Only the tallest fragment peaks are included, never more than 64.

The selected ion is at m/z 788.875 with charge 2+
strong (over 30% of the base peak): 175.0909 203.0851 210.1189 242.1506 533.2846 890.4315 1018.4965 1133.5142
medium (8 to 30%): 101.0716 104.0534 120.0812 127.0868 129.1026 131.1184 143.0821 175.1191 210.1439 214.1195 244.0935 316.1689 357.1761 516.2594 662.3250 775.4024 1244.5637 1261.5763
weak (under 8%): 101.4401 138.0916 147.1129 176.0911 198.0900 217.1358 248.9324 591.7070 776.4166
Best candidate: AMLQDGADIEPFNR (almost certain, 99%)
Mods: none; Theoretical neutral mass: 1575.7351 Da; Intensity explained: 76%; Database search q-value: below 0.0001; From protein: DNA helicase IV (helD, O32215); Position in protein: 619-632; Measured neutral mass: 1575.735 Da; Order taken from the database: A1-M2, G6-A7, P11-N13
What each peak is:
533.28: y(4)
203.09: b(2)
1018.50: y(9)
1133.51: y(10)
175.09: a(2)
890.43: y(7)
242.15: internal-LQ
662.33: y(5)
244.09: internal-QD
175.12: y(1)
775.40: y(6)
1261.58: y(11)
101.07: imm. Q
120.08: imm. F
316.17: b(3)
357.18: internal-LQD
516.26: y(4)-17
104.05: imm. M
1244.56: y(11)-17

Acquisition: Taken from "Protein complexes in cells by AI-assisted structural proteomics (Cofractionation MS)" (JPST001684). Derived from Bacillus subtilis subsp. subtilis str. 168. Sample details: strain: 168. The proteins were cleaved with trypsin. Recorded on Q Exactive.